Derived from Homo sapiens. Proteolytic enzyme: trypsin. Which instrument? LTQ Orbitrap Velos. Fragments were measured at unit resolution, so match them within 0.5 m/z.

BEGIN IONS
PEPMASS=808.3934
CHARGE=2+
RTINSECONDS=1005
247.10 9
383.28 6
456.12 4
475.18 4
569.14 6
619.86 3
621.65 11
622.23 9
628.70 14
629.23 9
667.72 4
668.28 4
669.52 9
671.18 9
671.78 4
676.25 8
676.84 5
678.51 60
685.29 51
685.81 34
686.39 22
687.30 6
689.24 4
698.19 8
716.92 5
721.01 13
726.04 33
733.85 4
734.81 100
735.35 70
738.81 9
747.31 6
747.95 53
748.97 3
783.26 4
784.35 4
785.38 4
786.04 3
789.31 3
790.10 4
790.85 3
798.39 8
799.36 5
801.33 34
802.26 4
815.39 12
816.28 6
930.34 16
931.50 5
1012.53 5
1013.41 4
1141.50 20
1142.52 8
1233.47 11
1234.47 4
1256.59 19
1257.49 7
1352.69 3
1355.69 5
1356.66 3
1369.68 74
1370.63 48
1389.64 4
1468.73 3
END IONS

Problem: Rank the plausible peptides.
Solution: IIRSSEDPNEDIVE (0.99)

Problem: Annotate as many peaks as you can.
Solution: 247.10 = y2, 383.28 = b3, 475.18 = y4, 628.70 = b11^2, 668.28 = b6-H2O, 685.29 = b12^2, 686.39 = b6, 687.30 = b6 13C, 734.81 = b13^2, 798.39 = y7-NH3, 801.33 = b7, 802.26 = b7 13C, 815.39 = y7, 816.28 = y7 13C, 930.34 = y8, 931.50 = y8 13C, 1012.53 = b9, 1013.41 = b9 13C, 1141.50 = b10, 1142.52 = b10 13C, 1233.47 = y11, 1234.47 = y11 13C, 1256.59 = b11, 1257.49 = b11 13C, 1352.69 = b12-NH3, 1369.68 = b12, 1370.63 = b12 13C, 1389.64 = y12, 1468.73 = b13

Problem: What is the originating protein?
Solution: Immunoglobulin J chain (JCHAIN, P01591), residues 44 to 57.

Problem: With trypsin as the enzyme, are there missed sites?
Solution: 1 (after R3).